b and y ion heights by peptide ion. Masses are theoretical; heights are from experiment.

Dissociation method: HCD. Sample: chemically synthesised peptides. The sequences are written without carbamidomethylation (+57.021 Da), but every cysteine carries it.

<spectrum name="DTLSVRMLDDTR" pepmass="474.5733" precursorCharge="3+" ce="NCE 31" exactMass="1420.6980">
<productMz>175.1190 217.0819 276.1666 330.1660 391.1936 453.7267 503.2609 506.2205 546.7770 603.3190 619.3046 653.8428 750.3451</productMz>
<abundance>7.0 19.0 100.0 1.0 10.0 3.0 13.0 5.0 87.0 86.0 2.0 4.0 4.0</abundance>
<ion>"y1" "b2" "y2" "b3" "y3" "y7^2+" "y8^2+" "y4" "y9^2+" "y10^2+" "y5" "y11^2+" "y6"</ion>
</spectrum>

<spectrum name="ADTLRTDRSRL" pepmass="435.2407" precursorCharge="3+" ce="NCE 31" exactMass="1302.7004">
<productMz>187.0713 266.1717 773.3788</productMz>
<abundance>40.0 100.0 40.0</abundance>
<ion>"b2" "y4^2+" "b7"</ion>
</spectrum>

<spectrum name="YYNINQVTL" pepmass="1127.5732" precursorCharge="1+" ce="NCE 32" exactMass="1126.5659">
<productMz>233.1496 327.1339 332.2180 441.1768 554.2609 668.3038 796.3624 895.4308</productMz>
<abundance>5.0 52.0 1.0 100.0 19.0 14.0 14.0 2.0</abundance>
<ion>"y2" "b2" "y3" "b3" "b4" "b5" "b6" "b7"</ion>
</spectrum>

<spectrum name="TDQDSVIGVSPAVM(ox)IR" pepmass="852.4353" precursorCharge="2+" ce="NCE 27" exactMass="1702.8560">
<productMz>175.1190 217.0819 288.2030 345.1405 435.2384 460.1674 534.3068 547.1995 646.2679 702.3967 759.3519 789.4287 816.3734 888.4971 915.4418 945.5186 1002.4738 1058.6027 1157.6711 1244.7031 1359.7301</productMz>
<abundance>3.0 3.0 2.0 8.0 7.0 16.0 2.0 10.0 23.0 34.0 11.0 75.0 7.0 19.0 8.0 100.0 3.0 70.0 8.0 6.0 4.0</abundance>
<ion>"y1" "b2" "y2" "b3" "y3" "b4" "y4" "b5" "b6" "y6" "b7" "y7" "b8" "y8" "b9" "y9" "b10" "y10" "y11" "y12" "y13"</ion>
</spectrum>